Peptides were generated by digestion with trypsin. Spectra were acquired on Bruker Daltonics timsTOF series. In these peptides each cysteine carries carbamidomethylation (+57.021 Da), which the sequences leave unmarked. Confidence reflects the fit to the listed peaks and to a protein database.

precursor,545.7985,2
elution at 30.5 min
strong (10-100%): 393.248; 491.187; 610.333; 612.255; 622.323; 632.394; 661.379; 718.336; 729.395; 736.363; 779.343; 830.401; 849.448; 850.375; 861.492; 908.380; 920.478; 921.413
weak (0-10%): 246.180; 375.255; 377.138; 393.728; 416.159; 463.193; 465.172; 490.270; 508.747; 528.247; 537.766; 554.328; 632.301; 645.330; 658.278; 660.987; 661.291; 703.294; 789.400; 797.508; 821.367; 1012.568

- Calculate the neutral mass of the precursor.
  In daltons, 1089.582, from (m/z − 1.00728) × 2.

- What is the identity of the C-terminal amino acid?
  Lysine, K.

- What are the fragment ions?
  246.18 y2, 393.25 y3, 490.27 y4-NH3, 491.19 NDNF internal, 622.32 y5, 736.36 y6, 849.45 y7, 920.48 y8

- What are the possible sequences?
  GIALNDNFVK, very strong, 99%

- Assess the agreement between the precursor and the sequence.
  Calculation gives m/z 545.7982, hence an error of +0.5 ppm.

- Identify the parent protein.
  Glyceraldehyde-3-phosphate dehydrogenase A (gapA, P0A9B4, Escherichia coli), residues 298 to 307.